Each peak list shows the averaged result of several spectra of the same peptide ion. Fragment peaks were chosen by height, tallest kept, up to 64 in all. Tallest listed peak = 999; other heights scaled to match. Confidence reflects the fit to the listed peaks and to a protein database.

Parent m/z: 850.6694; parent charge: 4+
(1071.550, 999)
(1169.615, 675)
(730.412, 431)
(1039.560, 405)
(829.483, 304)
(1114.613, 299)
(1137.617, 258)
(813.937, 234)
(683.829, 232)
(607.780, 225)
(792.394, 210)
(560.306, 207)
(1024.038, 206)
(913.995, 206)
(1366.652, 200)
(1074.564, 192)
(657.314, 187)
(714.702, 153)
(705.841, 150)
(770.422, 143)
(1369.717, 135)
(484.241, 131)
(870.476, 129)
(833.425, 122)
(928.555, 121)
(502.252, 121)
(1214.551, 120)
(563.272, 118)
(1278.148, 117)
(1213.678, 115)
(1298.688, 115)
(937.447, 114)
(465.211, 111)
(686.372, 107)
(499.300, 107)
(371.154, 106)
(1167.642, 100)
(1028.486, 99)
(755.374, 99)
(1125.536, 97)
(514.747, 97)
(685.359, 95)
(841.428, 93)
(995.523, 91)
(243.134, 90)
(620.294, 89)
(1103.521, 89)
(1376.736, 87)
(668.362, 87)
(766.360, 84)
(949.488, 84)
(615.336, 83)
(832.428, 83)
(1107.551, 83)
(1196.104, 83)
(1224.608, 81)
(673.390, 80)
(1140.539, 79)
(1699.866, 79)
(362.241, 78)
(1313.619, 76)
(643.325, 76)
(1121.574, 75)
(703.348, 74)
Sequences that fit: {"SATELLAYC(cam)NETGYSLSGLAMQNELALHSKK": "99%"}
Modified residues: carbamidomethylation on C9
Molecular formula: C146H235N39O50S2
Theoretical neutral mass: 3398.6486 Da
Intensity explained: 24%
Bonds covered: 16 of 30
Protein's organism: Escherichia coli
Order not shown by the fragments: S1-L5, Y8-C9, N10-E11, G18-L19, Q22-L27, S29-K31
Labelled peaks:
y3: 362.241
y4: 499.300
y10: 1167.642
y11: 1298.688
y12: 1369.717
y14++: 770.422
y15++: 813.937
y16++: 870.476
y17++: 913.995
y18++: 995.523
y19++: 1024.038
y20++: 1074.564
y22++: 1196.104
b5: 502.252
b6: 615.336
b7: 686.372
b4-H2O: 371.154
b5-H2O: 484.241
b7-H2O: 668.362

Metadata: The sample comes from Escherichia coli. For these spectra the fragmentation method was HCD.